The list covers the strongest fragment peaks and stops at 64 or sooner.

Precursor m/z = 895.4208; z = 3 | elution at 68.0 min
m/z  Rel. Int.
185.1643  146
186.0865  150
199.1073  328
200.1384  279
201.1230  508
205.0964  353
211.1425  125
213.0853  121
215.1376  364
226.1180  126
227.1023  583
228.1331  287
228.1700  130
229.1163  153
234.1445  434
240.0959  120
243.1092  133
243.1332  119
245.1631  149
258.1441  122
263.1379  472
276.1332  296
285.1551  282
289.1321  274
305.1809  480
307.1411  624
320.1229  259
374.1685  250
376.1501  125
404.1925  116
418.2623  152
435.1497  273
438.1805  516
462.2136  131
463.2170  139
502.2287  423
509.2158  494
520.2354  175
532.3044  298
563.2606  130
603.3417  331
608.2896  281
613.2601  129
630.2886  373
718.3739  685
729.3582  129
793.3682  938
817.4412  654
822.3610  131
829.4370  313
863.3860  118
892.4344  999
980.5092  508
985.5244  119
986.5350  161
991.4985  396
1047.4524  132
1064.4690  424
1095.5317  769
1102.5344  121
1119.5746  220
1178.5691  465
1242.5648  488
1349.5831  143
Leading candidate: WFQTC(cam)VNQPEFQQVVGQVAMC(cam)K - secure, 99%
Chemical formula: C118H178N32O34S3 | Bonds covered: 12 of 21 | From protein: Elongation factor 1-gamma (PHATRDRAFT_26176, B7FUD3) | Location: 182-203 | Organism: Phaeodactylum tricornutum | Stretches of unproven order: W1-Q3, C5-V6, N7-Q8, P9-Q12, G16-Q17, C21-K22
Assignments: int. VGQ = 285.1551, y2-18 = 289.1321, y2 = 307.1411, int. PEF = 374.1685, int. FQQ = 404.1925, y3 = 438.1805, b3 = 462.2136, int. QPEF = 502.2287, y4 = 509.2158, b4 = 563.2606, y5 = 608.2896, int. PEFQQ = 630.2886, int. PEFQQV = 729.3582, y7 = 793.3682, b6 = 822.3610, y8 = 892.4344, y9 = 991.4985, b8-17 = 1047.4524, b8 = 1064.4690, y10-17 = 1102.5344, y10 = 1119.5746

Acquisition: The sample was taken from Phaeodactylum tricornutum. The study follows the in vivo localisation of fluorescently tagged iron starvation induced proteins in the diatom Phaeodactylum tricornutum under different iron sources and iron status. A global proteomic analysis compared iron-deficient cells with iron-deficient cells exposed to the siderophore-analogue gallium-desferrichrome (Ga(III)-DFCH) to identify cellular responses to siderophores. Conditions of this sample: material: cells. Proteins were digested with trypsin. Recorded on Q Exactive Plus.